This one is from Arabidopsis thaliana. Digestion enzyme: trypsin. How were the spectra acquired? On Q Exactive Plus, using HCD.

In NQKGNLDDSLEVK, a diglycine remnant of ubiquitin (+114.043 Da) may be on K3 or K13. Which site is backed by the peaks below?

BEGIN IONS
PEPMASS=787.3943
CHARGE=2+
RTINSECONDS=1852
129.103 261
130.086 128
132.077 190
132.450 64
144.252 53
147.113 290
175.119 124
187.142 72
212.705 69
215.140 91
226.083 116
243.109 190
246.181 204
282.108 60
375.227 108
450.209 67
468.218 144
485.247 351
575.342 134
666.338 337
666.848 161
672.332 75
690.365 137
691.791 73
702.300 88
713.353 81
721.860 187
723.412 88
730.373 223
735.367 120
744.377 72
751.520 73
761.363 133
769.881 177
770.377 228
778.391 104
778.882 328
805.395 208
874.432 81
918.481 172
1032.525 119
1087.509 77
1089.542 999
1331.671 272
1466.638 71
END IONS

Evidence: y1 at 147.113, b3 at 485.247 and y10 at 1089.542. Fits K3. Does not fit K13. The modified residue is K3: NQK(+114.04)GNLDDSLEVK.

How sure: 99%
Peak labels:
* 129.103 = y1-H2O
* 130.086 = y1-NH3
* 147.113 = y1
* 226.083 = b2-NH3
* 243.109 = b2
* 246.181 = y2
* 375.227 = y3
* 468.218 = b3-NH3
* 485.247 = b3
* 575.342 = y5
* 666.338 = y11^2
* 690.365 = y6
* 721.860 = y12-NH3^2
* 730.373 = y12^2
* 778.391 = p-H2O^2
* 778.882 = p-NH3^2
* 805.395 = y7
* 918.481 = y8
* 1032.525 = y9
* 1089.542 = y10
* 1331.671 = y11